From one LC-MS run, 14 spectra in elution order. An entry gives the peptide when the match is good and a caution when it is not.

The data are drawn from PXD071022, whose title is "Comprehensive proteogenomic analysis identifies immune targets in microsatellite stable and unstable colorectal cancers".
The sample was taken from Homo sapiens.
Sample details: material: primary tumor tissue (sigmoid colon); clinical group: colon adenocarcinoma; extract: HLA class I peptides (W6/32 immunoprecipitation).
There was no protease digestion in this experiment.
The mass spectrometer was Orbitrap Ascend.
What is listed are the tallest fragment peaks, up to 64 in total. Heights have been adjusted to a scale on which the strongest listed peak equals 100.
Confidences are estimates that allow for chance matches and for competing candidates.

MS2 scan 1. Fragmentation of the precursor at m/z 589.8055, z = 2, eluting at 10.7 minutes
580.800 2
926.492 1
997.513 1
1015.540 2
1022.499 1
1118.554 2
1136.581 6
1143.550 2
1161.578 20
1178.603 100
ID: REAEQRRAY
Assignment confidence: very likely
Interpreted peaks: 1178.603: parent, 580.800: parent-H2O^2+, 997.513: b8, 926.492: b7, 1022.499: y8

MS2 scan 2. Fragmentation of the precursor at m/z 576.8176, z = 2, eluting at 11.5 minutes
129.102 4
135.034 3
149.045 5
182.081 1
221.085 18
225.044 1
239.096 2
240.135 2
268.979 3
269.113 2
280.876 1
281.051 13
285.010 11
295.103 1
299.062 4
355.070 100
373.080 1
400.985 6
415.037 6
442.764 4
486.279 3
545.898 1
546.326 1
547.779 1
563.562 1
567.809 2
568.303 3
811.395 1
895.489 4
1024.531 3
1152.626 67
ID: KELEQKKSY
Assignment confidence: very likely
Interpreted peaks: 1152.626: parent, 442.764: b7^2+, 895.489: y7, 568.303: parent-NH3^2+, 1024.531: y8, 486.279: b8^2+, 567.809: parent-H2O^2+, 269.113: y2, 240.135: b2-H2O, 182.081: y1

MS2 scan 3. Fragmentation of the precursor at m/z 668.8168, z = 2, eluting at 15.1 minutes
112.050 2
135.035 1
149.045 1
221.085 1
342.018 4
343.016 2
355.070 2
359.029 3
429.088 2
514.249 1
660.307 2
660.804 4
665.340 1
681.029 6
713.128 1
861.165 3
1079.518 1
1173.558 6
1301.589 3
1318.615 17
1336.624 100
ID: QEREEAQRQY
Assignment confidence: very likely
Interpreted peaks: 1336.624: parent, 660.307: parent-NH3^2+, 514.249: b8^2+, 1079.518: y8, 665.340: y5

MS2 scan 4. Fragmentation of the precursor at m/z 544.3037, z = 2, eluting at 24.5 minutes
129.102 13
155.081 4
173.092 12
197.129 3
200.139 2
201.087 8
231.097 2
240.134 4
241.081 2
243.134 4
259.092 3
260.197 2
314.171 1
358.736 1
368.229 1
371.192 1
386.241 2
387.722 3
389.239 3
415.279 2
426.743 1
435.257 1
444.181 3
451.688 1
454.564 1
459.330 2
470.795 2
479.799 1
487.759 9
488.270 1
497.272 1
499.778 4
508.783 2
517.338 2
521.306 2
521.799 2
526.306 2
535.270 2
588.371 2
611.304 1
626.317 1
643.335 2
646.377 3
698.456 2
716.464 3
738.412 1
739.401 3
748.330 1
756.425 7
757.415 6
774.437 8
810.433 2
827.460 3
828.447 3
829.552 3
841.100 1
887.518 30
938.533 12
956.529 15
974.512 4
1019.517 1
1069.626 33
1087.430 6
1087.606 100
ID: AEIQEKKEI
Assignment confidence: near certain
Interpreted peaks: 1087.606: parent, 887.518: y7, 173.092: a2, 201.087: b2, 774.437: y6, 756.425: y6-H2O, 757.415: y6-NH3, 243.134: y2-H2O, 499.778: y8-H2O^2+, 646.377: y5, 827.460: b7, 389.239: y3, 387.722: y6^2+, 517.338: y4, 508.783: y8^2+, 810.433: b7-NH3, 386.241: int EKK, 435.257: y7-H2O^2+, 371.192: int EIQ, 314.171: b3, 368.229: int EKK-H2O
Likely co-fragmented peptide: EELKEKAKI (2+), giving 259.092: b2, 260.197: y2, 459.330: y4, 588.371: y5, 716.464: y6, 828.447: b7, 829.552: y7

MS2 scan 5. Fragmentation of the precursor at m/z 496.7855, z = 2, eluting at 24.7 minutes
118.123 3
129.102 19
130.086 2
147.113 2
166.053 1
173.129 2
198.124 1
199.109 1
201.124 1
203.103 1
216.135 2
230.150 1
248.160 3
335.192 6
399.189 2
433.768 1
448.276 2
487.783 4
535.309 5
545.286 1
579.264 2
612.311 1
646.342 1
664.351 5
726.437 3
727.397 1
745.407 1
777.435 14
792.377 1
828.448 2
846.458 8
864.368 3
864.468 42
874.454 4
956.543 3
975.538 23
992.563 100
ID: KSLESISTK
Assignment confidence: near certain
Interpreted peaks: 992.563: parent, 864.468: y8, 129.102: y1-H2O, 777.435: y7, 846.458: b8, 335.192: y3, 535.309: y5, 664.351: y6, 487.783: parent-H2O^2+, 248.160: y2, 147.113: y1, 130.086: y1-NH3, 828.448: b8-H2O, 216.135: b2, 448.276: y4, 727.397: b7-H2O, 199.109: b2-NH3, 646.342: y6-H2O, 198.124: b2-H2O, 230.150: y2-H2O, 745.407: b7

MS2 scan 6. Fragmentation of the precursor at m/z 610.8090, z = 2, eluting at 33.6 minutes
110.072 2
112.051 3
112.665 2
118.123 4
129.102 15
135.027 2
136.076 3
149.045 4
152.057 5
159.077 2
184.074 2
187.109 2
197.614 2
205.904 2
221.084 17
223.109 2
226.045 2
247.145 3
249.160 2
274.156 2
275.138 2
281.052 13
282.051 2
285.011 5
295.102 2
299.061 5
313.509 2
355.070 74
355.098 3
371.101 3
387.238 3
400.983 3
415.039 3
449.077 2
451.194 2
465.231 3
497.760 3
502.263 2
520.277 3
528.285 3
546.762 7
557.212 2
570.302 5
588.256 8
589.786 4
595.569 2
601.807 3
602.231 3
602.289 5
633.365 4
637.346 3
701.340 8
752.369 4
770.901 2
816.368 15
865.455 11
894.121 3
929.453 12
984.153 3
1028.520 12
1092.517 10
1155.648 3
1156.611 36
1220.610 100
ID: KYLDIHERM(ox)
Assignment confidence: near certain
Interpreted peaks: 1220.610: parent, 816.368: y6, 929.453: y7, 1028.520: y8-CH4SO, 865.455: y7-CH4SO, 1092.517: y8, 588.256: y4, 701.340: y5, 546.762: y8^2+, 602.289: parent-NH3^2+, 752.369: y6-CH4SO, 633.365: b5, 520.277: b4, 465.231: y7^2+, 601.807: parent-H2O^2+, 528.285: b8^2+, 387.238: b3-H2O, 637.346: y5-CH4SO, 136.076: imm. Y, 502.263: b4-H2O, 275.138: b2-NH3, 110.072: imm. H, 451.194: y3, 274.156: b2-H2O

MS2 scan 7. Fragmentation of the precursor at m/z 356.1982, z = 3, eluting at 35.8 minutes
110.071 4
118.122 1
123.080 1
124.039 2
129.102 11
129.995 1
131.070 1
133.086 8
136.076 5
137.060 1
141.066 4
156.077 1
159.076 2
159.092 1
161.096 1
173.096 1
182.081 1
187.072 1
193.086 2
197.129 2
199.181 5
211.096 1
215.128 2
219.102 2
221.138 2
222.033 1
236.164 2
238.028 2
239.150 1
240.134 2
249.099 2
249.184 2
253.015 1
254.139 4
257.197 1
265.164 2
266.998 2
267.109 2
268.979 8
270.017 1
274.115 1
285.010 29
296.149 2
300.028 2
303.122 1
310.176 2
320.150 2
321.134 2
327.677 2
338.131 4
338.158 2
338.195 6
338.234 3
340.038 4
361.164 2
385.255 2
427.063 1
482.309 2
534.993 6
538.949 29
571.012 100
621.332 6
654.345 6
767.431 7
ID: GEILSEKKY
Assignment confidence: toss-up
Not ruled out: GELISEKKY, toss-up
These differ only by I and L, which have the same mass.
Interpreted peaks, taking the likeliest candidate: 767.431: y6, 654.345: y5, 136.076: imm. Y, 159.076: a2, 310.176: y2, 327.677: y5^2+, 187.072: b2, 182.081: y1

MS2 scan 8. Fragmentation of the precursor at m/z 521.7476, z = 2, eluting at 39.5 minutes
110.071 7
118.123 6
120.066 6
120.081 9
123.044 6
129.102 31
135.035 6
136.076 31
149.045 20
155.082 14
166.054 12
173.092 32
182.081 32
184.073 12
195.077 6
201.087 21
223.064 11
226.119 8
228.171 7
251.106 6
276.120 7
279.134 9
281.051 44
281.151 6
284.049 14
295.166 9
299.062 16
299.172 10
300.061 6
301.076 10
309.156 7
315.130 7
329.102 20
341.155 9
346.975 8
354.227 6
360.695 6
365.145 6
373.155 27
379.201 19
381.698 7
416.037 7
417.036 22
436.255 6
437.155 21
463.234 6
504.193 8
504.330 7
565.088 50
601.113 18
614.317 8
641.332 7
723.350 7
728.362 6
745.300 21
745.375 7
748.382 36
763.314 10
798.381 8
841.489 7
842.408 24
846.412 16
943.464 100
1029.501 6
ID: AENSYVKMT
Assignment confidence: near certain
Interpreted peaks: 173.092: a2, 136.076: imm. Y, 842.408: y7, 201.087: b2, 379.201: y3, 641.332: y5, 315.130: b3, 120.066: y1, 251.106: y2, 728.362: y6

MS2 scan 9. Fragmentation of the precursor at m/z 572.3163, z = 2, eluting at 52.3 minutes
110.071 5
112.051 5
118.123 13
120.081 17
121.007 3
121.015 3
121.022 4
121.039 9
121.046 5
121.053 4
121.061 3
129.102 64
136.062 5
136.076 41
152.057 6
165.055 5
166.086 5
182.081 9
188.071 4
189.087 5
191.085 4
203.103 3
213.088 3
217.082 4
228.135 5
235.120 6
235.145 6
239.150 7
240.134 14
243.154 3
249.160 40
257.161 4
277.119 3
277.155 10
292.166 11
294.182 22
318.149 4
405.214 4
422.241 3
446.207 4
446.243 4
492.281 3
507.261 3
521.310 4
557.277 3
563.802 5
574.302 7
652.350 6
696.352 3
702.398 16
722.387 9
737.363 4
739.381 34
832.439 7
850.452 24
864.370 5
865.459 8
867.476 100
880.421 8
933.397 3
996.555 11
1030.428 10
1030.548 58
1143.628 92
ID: IYKSMVQKF
Assignment confidence: near certain
Interpreted peaks: 867.476: y7, 1143.628: parent, 1030.548: y8, 136.076: imm. Y, 249.160: a2, 739.381: y6, 850.452: b7, 294.182: y2, 120.081: imm. F, 292.166: int YK, 277.155: b2, 722.387: b6, 832.439: b7-H2O, 652.350: y5, 166.086: y1, 228.135: int VQ, 563.802: parent-NH3^2+, 521.310: y4, 257.161: int QK, 318.149: int SMV, 446.243: int KSMV, 446.207: int SMVQ, 405.214: y3-NH3, 422.241: y3, 507.261: y8-NH3^2+, 492.281: b4

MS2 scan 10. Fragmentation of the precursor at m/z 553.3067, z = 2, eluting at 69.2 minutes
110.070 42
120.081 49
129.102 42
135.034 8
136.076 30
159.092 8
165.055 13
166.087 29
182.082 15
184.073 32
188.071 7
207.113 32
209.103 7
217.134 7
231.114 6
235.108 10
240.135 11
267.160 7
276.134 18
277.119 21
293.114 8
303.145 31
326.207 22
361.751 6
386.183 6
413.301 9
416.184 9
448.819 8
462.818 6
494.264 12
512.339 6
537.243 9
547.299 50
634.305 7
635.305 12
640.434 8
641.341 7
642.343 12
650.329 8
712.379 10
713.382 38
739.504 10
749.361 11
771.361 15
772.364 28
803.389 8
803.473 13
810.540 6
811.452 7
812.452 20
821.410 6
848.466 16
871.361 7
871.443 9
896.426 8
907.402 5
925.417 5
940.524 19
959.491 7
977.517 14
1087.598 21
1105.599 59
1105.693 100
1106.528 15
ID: KEVVLYAHF
Assignment confidence: near certain
Interpreted peaks: 1105.599: parent, 120.081: imm. F, 110.070: imm. H, 303.145: y2, 136.076: imm. Y, 166.087: y1, 940.524: b8, 848.466: y7, 977.517: y8, 803.473: b7, 240.135: b2-H2O, 537.243: y4, 650.329: y5, 959.491: y8-H2O

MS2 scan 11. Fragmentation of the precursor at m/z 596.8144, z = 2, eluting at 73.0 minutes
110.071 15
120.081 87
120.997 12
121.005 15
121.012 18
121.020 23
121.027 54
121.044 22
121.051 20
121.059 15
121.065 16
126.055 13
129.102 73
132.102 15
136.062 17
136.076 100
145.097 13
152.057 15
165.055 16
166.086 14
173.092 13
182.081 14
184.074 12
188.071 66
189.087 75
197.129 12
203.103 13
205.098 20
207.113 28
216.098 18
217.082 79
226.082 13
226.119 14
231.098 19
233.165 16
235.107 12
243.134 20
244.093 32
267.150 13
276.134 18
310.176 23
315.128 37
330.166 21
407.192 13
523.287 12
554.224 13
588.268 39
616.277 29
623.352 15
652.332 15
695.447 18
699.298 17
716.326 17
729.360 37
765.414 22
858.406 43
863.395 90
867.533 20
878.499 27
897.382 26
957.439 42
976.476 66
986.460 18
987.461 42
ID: NEALLEGAKTF
Assignment confidence: near certain
Interpreted peaks: 120.081: imm. F, 315.128: b3, 244.093: b2, 878.499: y8, 765.414: y7, 216.098: a2, 652.332: y6, 166.086: y1, 226.082: b2-H2O, 523.287: y5
Likely co-fragmented peptide: SEIFQYDKY (2+), giving 182.081: y1, 217.082: b2, 310.176: y2, 330.166: b3, 588.268: y4, 716.326: y5, 863.395: y6, 976.476: y7

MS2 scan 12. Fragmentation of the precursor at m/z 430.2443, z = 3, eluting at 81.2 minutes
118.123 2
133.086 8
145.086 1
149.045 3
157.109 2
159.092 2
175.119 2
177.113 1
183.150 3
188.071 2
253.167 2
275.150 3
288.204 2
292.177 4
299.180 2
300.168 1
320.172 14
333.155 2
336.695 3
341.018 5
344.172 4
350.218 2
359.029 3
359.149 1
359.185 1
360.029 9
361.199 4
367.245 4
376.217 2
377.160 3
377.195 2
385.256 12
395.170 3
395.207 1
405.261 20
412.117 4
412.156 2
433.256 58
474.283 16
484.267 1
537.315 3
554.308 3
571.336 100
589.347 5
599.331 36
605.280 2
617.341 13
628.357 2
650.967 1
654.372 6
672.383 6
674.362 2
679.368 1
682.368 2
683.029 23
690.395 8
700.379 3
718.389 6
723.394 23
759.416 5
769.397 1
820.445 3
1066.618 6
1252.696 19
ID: RYLPSTPLRW
Assignment confidence: near certain
Interpreted peaks: 571.336: y4, 433.256: b3, 599.331: b5-H2O, 405.261: a3, 474.283: y3, 320.172: b2, 617.341: b5, 690.395: a6, 672.383: y5, 1066.618: b9-H2O, 718.389: b6, 654.372: y5-H2O, 589.347: a5, 759.416: y6, 361.199: y2, 292.177: a2, 367.245: int PLR, 344.172: y2-NH3, 700.379: b6-H2O, 336.695: y5^2+, 554.308: y4-NH3, 159.092: imm. W, 300.168: b5-H2O^2+

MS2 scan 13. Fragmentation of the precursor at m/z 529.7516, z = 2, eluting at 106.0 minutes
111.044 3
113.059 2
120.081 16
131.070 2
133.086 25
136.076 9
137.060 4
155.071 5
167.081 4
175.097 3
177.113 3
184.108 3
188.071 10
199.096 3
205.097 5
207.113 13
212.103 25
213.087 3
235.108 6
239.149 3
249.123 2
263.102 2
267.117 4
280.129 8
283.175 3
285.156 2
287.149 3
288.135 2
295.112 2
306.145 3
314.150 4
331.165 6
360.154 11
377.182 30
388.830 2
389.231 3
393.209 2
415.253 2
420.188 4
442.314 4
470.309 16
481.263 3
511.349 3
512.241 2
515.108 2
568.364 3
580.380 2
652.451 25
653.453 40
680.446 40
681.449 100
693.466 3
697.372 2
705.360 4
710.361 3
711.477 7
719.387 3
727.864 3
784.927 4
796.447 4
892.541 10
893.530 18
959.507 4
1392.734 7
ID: AYNAVSFTW
Assignment confidence: very likely
Interpreted peaks: 120.081: imm. F, 207.113: a2, 136.076: imm. Y, 235.108: b2, 205.097: y1, 420.188: b4, 306.145: y2, 288.135: y2-H2O

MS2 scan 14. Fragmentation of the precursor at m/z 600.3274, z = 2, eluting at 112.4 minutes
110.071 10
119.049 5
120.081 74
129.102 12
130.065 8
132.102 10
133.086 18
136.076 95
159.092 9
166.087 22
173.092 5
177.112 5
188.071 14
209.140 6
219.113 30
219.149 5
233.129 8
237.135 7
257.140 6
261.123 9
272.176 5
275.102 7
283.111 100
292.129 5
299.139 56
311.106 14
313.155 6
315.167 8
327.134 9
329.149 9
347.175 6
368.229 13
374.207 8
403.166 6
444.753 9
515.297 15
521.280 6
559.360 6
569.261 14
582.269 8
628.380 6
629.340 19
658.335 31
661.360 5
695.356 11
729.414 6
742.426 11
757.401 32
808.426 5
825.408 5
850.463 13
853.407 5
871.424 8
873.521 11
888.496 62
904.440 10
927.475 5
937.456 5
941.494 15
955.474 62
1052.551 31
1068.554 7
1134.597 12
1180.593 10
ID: YYNSLKWIL
Assignment confidence: very likely
Interpreted peaks: 136.076: imm. Y, 955.474: b7, 299.139: a2, 515.297: int SLKW, 873.521: y7, 132.102: y1, 159.092: imm. W, 327.134: b2, 315.167: int NSL, 1068.554: b8, 559.360: y4, 937.456: b7-H2O, 927.475: a7